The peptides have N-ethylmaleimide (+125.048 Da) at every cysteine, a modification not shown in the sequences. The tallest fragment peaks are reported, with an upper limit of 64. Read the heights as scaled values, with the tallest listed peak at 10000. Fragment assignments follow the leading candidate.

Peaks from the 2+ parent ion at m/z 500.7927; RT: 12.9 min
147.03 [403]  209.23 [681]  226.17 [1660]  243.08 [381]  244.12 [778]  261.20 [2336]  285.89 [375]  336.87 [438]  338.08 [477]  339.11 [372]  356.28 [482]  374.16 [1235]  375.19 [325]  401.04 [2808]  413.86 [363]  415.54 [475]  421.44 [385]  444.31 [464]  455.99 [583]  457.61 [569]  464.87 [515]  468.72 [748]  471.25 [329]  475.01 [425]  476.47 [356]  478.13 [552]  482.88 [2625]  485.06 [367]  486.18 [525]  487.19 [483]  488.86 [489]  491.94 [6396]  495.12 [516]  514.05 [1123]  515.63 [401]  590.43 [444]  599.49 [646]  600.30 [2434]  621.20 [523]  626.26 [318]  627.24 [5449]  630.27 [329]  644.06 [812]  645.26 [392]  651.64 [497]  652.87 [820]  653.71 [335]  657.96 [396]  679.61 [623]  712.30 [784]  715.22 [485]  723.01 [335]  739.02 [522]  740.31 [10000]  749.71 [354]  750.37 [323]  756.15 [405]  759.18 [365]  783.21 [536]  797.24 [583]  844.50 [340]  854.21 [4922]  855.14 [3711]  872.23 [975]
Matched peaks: 147.03 (y1), 243.08 (y2-H2O), 261.20 (y2), 374.16 (y3), 375.19 (y3 13C), 401.04 (b3), 486.18 (a4), 491.94 (p-H2O++), 514.05 (b4), 600.30 (y5), 627.24 (b5), 712.30 (a6), 740.31 (b6), 854.21 (b7)
Rank 1: REDLLLNK
Match probability: 0.99
Mods: none
Monoisotopic mass: 999.5713 Da
Precursor mass error: -0.4 ppm
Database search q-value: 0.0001
Observed mass: 999.571 Da

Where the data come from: The sample was digested using trypsin. MS2 spectra: CID, acquired on Orbitrap Fusion Lumos. Low-resolution MS/MS; allow 0.5 m/z on fragment masses.